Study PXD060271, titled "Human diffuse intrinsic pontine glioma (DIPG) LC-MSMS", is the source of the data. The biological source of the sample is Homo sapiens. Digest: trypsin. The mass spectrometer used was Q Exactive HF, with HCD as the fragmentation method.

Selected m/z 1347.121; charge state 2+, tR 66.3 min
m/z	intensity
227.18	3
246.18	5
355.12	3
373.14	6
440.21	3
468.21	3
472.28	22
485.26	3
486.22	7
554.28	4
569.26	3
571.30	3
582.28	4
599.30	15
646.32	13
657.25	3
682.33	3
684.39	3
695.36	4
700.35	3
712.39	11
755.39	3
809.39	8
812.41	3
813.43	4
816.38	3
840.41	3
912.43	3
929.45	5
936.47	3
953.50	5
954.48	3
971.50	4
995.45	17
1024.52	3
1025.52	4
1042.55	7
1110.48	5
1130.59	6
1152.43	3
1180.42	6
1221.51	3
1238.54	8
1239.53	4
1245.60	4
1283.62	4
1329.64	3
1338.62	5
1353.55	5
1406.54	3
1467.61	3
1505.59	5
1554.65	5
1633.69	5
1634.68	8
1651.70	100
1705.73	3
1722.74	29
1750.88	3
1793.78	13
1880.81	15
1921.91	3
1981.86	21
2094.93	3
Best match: IIEENITSAAPSNDQDGEYC(pam)PEVK
Posterior probability: 0.99
Formula: C113H177N29O45S
Monoisotopic mass: 2692.2174 Da
Intensity explained: 82%
Backbone bonds with an ion: 18 of 23
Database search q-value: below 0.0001
Source protein: SRSF protein kinase 2 (SRPK2, P78362)
Position in protein: 301-324
Neutral mass: 2692.227 Da
Annotation: y2 +VK 246.18, y4 +PE 472.28, y5 +C(pam) 646.32, y6 +Y 809.39, y8 +GE 995.45, y9 +D 1110.48, y10 +Q 1238.54, y11 +D 1353.55, y12 +N 1467.61, y13 +S 1554.65, y14 +P 1651.70, y15 +A 1722.74, y16 +A 1793.78, y17 +S 1880.81, y18 +T 1981.86, y19 +I 2094.93, b2 +II 227.18, b4 +EE 485.26, b5 +N 599.30, b6 +I 712.39, b7 +T 813.43, b9 +SA 971.50, b10 +A 1042.55, y10-NH3 1221.51, y14-H2O 1633.69, y14-NH3 1634.68, y15-NH3 1705.73, b5-NH3 582.28, b6-NH3 695.36, b9-H2O 953.50, b9-NH3 954.48, b10-H2O 1024.52, b10-NH3 1025.52, a6 684.39, prec-NH3²⁺ 1338.62, int(EEN-H2O) 355.12, int(EEN) 373.14, int(IEEN) 486.22, int(PSNDQD) 657.25